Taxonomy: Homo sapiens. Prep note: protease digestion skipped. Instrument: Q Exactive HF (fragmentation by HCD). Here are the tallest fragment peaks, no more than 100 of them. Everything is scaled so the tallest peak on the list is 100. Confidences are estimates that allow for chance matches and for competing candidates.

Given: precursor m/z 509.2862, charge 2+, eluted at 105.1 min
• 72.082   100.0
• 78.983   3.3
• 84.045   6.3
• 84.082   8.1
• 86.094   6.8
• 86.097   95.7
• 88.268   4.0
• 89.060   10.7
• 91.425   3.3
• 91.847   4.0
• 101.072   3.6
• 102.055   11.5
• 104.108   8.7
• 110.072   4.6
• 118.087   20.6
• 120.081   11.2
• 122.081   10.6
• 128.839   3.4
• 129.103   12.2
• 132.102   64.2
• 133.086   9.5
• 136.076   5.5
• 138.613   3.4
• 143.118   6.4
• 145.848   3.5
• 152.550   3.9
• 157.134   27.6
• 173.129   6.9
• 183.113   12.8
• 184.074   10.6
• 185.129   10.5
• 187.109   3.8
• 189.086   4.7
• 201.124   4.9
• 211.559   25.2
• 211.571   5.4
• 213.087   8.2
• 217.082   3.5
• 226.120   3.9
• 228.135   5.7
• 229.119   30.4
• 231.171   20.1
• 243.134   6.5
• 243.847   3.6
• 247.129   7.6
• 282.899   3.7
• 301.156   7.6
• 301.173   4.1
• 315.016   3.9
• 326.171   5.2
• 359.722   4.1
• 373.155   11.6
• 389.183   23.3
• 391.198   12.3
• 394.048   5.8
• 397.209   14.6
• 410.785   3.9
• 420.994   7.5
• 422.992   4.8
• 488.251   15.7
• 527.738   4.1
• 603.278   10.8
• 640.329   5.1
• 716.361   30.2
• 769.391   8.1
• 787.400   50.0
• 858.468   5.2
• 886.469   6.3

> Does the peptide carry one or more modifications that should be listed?
Nope.

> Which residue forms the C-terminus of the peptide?
L/I = leucine or isoleucine.

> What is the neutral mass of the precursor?
From (m/z − 1.00728) × 2 we get 1016.558 Da.

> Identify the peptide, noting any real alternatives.
KDFPDLAVL
P(correct): 0.99
Other possibilities: n/a

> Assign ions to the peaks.
V immonium (72.082), K-NH3 immonium (84.082), L/I immonium (86.097), F immonium (120.081), y1 (132.102), internal-LA-CO (157.134), internal-LA (185.129), internal-DL-CO (201.124), internal-PD (213.087), b2-H2O (226.120), internal-DL (229.119), y2 (231.171), internal-PDL (326.171), b3 (391.198), internal-PDLA (397.209), b4 (488.251), b5 (603.278), b6 (716.361), b7-H2O (769.391), b7 (787.400), a8 (858.468), b8 (886.469)